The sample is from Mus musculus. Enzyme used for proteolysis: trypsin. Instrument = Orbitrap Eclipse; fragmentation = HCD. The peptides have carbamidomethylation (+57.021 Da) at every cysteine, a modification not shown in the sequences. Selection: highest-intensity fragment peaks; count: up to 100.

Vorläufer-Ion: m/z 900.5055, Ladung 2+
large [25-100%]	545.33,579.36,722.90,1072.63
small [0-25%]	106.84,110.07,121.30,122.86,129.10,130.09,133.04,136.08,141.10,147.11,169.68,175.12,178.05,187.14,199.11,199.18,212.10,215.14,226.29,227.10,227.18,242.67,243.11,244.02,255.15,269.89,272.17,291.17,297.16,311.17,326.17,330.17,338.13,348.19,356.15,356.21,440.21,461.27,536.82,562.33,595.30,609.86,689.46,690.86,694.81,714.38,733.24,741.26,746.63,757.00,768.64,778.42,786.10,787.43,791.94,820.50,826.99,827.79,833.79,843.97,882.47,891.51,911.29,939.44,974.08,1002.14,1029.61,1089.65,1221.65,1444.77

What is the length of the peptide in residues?
16 amino acid residues.

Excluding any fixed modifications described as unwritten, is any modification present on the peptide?
No modification to report.

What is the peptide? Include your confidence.
LLEPEEPGLSRPPLPR
Assignment confidence: 99%

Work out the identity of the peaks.
175.12  y1
272.17  y2
579.36  y5
1089.65  y10
545.33  y10++
609.86  y11++
1444.77  y13
722.90  y13++
787.43  y14++
843.97  y15++
227.18  b2
1221.65  b11
255.15  y2-NH3
562.33  y5-NH3
1072.63  y10-NH3
536.82  y10-NH3++
714.38  y13-NH3++
778.42  y14-H2O++
199.18  a2
891.51  p-H2O++
199.11  internal-EP-CO
227.10  internal-EP
338.13  internal-EPE-H2O
356.15  internal-EPE